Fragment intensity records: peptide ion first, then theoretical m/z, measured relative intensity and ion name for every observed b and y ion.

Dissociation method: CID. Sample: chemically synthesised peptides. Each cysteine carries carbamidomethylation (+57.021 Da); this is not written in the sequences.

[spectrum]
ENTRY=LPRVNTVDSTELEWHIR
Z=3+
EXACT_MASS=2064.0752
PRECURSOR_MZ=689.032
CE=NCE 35
Ion m/z	Height	assignment
211.1441	2	b2
213.1346	5	y3++
288.2030	21	y2
306.1743	6	y4++
341.2057	8	b6++
367.2452	8	b3
425.2619	53	y3
427.2376	23	y6++
448.2534	19	b8++
466.3136	10	b4
491.7589	11	y7++
491.7694	11	b9++
542.2827	28	y8++
542.2933	28	b10++
580.3566	23	b5
585.7988	44	y9++
606.8146	40	b11++
611.3412	100	y4
643.3122	34	y10++
663.3566	35	b12++
681.4042	78	b6
727.8779	12	b13++
740.3839	91	y5
743.3702	8	y12++
780.4727	28	b7
800.3917	11	y13++
849.9259	7	y14++
853.4679	73	y6
889.4470	64	b15++
895.4996	60	b8
945.9891	62	b16++
976.5029	19	y16++
982.5105	47	y7
982.5316	47	b9
1083.5582	20	y8
1083.5793	20	b10
1170.5902	8	y9
1212.6219	19	b11
1285.6172	14	y10
1325.7059	5	b12
1384.6855	1	y11
1454.7485	7	b13
1640.8279	1	b14

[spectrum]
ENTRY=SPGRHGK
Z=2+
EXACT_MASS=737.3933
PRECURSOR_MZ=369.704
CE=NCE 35
Ion m/z	Height	assignment
147.1128	18	y1
185.0921	19	b2
204.1343	25	y2
242.1135	8	b3
249.1508	2	y4++
268.1404	16	b5++
277.6615	47	y5++
296.6512	24	b6++
326.1879	100	y6++
341.1932	84	y3
398.2146	25	b4
497.2943	11	y4
535.2736	36	b5
554.3157	60	y5
592.2950	40	b6
651.3685	12	y6

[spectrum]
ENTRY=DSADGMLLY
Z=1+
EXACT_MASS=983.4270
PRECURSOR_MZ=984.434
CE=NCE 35
Ion m/z	Height	assignment
295.1652	1	y2
389.1303	2	b4
408.2493	1	y3
446.1518	1	b5
539.2898	2	y4
577.1923	7	b6
596.3112	1	y5
690.2763	33	b7
711.3382	2	y6
782.3753	2	y7
803.3604	100	b8
869.4073	1	y8

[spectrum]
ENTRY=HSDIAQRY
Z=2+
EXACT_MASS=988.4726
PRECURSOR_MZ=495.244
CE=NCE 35
Ion m/z	Height	assignment
182.0812	4	y1
225.0982	51	b2
227.1082	1	b4++
262.6268	1	b5++
269.1426	1	y4++
325.6847	1	y5++
326.6561	1	b6++
338.1823	9	y2
340.1252	25	b3
383.1981	1	y6++
404.7067	71	b7++
453.2092	20	b4
466.2408	15	y3
524.2463	8	b5
537.2780	46	y4
650.3621	60	y5
652.3049	7	b6
765.3890	96	y6
808.4060	2	b7
852.4210	100	y7

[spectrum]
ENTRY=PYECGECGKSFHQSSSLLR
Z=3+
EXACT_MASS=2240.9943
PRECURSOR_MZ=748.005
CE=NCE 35
Ion m/z	Height	assignment
261.1234	9	b2
288.1792	1	y5++
288.2030	1	y2
390.1660	12	b3
395.7245	1	y7++
401.2871	2	y3
464.2540	14	y8++
488.3191	4	y4
537.7881	3	y9++
541.2075	1	b9++
550.1966	8	b4
575.3511	10	y5
581.3042	13	y10++
584.7235	2	b10++
607.2181	3	b5
645.3517	7	y11++
658.2578	4	b11++
662.3832	34	y6
673.8624	10	y12++
726.7872	47	b12++
736.2607	36	b6
753.8777	7	y13++
790.4418	48	y7
790.8165	48	b13++
818.3990	6	y14++
834.3325	6	b14++
846.9097	48	y15++
877.8485	3	b15++
896.2913	4	b7
921.3645	3	b16++
926.9250	100	y16++
927.5007	100	y8
953.3128	4	b8
977.9066	5	b17++
1072.9780	39	y18++
1074.5691	7	y9
1081.4077	6	b9
1161.6011	10	y10
1168.4398	1	b10
1289.6960	1	y11
1315.5082	3	b11
1346.7175	1	y12
1452.5671	1	b12
1506.7482	1	y13
1635.7908	1	y14
1692.8123	1	y15

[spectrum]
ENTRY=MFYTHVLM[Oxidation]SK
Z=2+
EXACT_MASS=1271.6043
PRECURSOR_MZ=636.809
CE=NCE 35
Ion m/z	Height	assignment
234.1448	11	y2
279.1162	36	b2
297.1700	1	y5++
365.6995	11	y6++
381.1802	16	y3
390.1809	1	b6++
416.2233	11	y7++
442.1795	20	b3
446.7229	1	b7++
494.2643	48	y4
497.7549	100	y8++
543.2272	11	b4
571.2892	35	y9++
593.3327	36	y5
680.2861	17	b5
730.3916	77	y6
779.3545	35	b6
831.4393	62	y7
892.4386	33	b7
994.5026	74	y8
1039.4740	18	b8
1126.5060	16	b9
1141.5710	9	y9

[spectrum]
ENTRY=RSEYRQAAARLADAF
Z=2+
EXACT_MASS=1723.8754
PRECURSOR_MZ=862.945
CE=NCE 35
Ion m/z	Height	assignment
244.1404	1	b2
352.1503	1	y3
373.1830	4	b3
417.7271	1	y8++
423.1874	1	y4
446.2252	1	b7++
517.2623	1	b9++
517.2749	1	y10++
536.2463	1	b4
536.2715	1	y5
595.3129	3	b10++
595.3254	3	y11++
676.8571	3	y12++
687.3735	26	b12++
692.3475	6	b5
692.3726	6	y6
741.3784	7	y13++
744.8870	100	b13++
780.4055	15	b14++
784.8944	15	y14++
820.4060	3	b6
834.4468	3	y8
891.4431	1	b7
905.4839	2	y9
962.4802	1	b8
1033.5173	4	b9
1033.5425	4	y10
1189.6185	1	b10
1189.6437	1	y11
1352.7069	6	y12
1481.7495	1	y13
1568.7816	1	y14

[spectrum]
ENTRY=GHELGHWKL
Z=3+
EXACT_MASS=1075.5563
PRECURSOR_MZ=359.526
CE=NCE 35
Ion m/z	Height	assignment
132.1019	15	y1
195.0876	100	b2
219.1108	1	b4++
247.6215	1	b5++
260.1969	7	y2
292.1712	37	y4++
316.1510	54	b6++
320.6819	17	y5++
324.1302	24	b3
377.2239	33	y6++
409.1906	16	b7++
437.2143	9	b4
441.7452	92	y7++
446.2762	51	y3
473.2381	51	b8++
494.2358	20	b5
510.2747	7	y8++
583.3351	4	y4
631.2947	10	b6
640.3566	15	y5
753.4406	1	y6
817.3740	4	b7

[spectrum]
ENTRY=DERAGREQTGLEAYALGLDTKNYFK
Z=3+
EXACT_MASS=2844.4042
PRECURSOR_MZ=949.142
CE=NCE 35
Ion m/z	Height	assignment
265.1219	1	b5++
286.1474	1	y4++
294.1812	2	y2
343.1725	1	b6++
350.1949	1	y5++
401.1779	1	b3
407.6937	2	b7++
457.2445	4	y3
458.2322	1	y7++
471.7230	2	b8++
472.2150	1	b4
522.2469	1	b9++
529.2365	1	b5
543.2849	1	y9++
550.7576	1	b10++
571.2875	8	y4
599.8270	1	y10++
607.2996	3	b11++
635.3455	1	y11++
671.8209	23	b12++
685.3376	2	b6
699.3824	3	y5
707.3395	8	b13++
752.3958	6	y13++
788.8712	8	b14++
800.4301	26	y6
814.3802	2	b7
816.9171	2	y14++
824.3897	19	b15++
873.4590	3	y15++
880.9318	33	b16++
901.9698	8	y16++
909.4424	17	b17++
915.4570	6	y7
942.4388	1	b8
952.4937	2	y17++
965.9845	42	b18++
1016.5229	6	y18++
1023.4980	100	b19++
1028.5411	2	y8
1043.4865	1	b9
1074.0219	10	b20++
1081.0442	8	y19++
1085.5626	12	y9
1100.5079	1	b10
1138.0693	25	b21++
1159.0947	1	y20++
1187.6055	5	y21++
1195.0907	9	b22++
1198.6466	6	y10
1213.5920	1	b11
1223.1240	2	y22++
1269.6837	5	y11
1276.6224	11	b23++
1301.1747	1	y23++
1342.6345	2	b12
1350.1566	7	b24++
1365.6959	1	y24++
1413.6718	1	b13
1432.7471	2	y12
1503.7842	5	y13
1576.7350	1	b14
1632.8268	1	y14
1647.7721	1	b15
1745.9109	1	y15
1760.8562	1	b16
1802.9324	1	y16
1817.8777	1	b17
1903.9800	1	y17
1930.9617	1	b18